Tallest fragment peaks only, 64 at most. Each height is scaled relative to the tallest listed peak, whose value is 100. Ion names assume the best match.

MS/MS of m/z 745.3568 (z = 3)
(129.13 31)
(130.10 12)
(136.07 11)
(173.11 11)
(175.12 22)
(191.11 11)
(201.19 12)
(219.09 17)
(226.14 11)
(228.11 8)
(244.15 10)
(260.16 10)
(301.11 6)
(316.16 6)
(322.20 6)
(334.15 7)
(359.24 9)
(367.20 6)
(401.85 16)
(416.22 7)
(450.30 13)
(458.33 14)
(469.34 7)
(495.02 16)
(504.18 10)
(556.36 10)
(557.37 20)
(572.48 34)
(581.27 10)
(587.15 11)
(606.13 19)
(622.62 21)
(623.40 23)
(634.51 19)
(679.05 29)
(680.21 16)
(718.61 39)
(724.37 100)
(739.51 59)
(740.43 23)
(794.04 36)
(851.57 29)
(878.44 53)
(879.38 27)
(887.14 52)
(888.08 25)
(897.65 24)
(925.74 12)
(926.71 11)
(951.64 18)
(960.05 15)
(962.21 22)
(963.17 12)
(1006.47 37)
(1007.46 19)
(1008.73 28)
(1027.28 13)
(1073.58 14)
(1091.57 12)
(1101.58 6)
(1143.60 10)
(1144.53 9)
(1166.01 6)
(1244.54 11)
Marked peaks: 175.12 = y1; 322.20 = y2; 450.30 = y4; 878.44 = y8; 1006.47 = y9; 1143.60 = y10; 572.48 = y10++; 1244.54 = y11; 622.62 = y11++; 851.57 = y15++; 887.14 = y16++; 634.51 = y17+++; 1008.73 = y18++; 219.09 = b2; 334.15 = b3; 1091.57 = b10; 679.05 = b12++; 316.16 = b3-H2O; 191.11 = a2; 587.15 = y5 or b6-NH3; 739.51 = prec-H2O+++; 879.38 = y8 13C; 1007.46 = y9 13C
Rank 1: M(+15.99)ADKAASWLTHQGSFHGAFR - 99%
Precursor error: -0.1 ppm
Intensity explained: 44%
From protein: Complement C4-B (C4b, P01029)
Residues: 1277-1296
Species: Mus musculus

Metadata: Taxon: Mus musculus. The proteins underwent trypsin digestion. Fragmentation: HCD; instrument: Orbitrap Fusion. Fragments were measured at unit resolution, so match them within 0.5 m/z.